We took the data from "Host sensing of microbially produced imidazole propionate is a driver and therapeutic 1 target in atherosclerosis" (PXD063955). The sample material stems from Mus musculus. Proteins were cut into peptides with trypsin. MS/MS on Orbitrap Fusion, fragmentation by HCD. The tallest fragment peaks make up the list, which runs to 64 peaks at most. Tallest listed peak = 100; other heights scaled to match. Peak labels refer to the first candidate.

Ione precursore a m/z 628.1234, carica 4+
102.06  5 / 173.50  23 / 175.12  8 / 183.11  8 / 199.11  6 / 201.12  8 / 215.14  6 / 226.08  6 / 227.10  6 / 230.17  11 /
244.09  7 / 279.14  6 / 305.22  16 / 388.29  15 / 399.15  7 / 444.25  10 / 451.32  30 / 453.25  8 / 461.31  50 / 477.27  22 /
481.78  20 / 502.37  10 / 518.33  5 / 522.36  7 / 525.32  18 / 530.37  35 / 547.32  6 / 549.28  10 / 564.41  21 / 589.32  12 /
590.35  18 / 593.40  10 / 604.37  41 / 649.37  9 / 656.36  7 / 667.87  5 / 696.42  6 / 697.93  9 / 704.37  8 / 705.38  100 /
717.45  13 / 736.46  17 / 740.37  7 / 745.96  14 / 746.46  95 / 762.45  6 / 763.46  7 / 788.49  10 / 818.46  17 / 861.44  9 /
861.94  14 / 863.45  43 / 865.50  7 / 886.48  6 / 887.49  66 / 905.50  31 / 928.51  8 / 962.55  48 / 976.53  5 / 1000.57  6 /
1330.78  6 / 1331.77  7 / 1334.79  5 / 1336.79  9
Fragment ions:
451.32: y(1) +K(+304.21)
564.41: y(2) +L
736.46: y(4) +GD
865.50: y(5) +E
962.55: y(6) +P
481.78: y(6)^2
697.93: y(7)^2 +K(+304.21)
746.46: y(8)^2 +P
477.27: b(2) +(+304.21)-GD
590.35: b(3) +L
705.38: b(4) +D
818.46: b(5) +I
905.50: b(6) +S
887.49: b(6)-18
1000.57: b(7)-18
183.11: IS-18 internal
199.11: PE-28 internal
201.12: IS internal
227.10: PE internal
399.15: PEGD internal
502.37: PK(+304.21)-28 internal
530.37: PK(+304.21) internal
928.51: PK(+304.21)PEGD internal
102.06: Imm-E
305.22: cleaved tag
Hits:
1) (+304.21)-GDLDISIPK(+304.21)PEGDLK(+304.21) (99%)
Mods: a TMTpro tag on the N-terminus, a TMTpro tag on K9 and a TMTpro tag on K15; Elemental formula: C94[13C]21H192N20[15N]6O34; Calculated monoisotopic mass: 2508.4621 Da; Precursor error: +1.0 ppm; Bond coverage: 12 of 14; From protein: AHNAK nucleoprotein (Ahnak, E9Q616); Species: Mus musculus; Observed mass: 2508.464 Da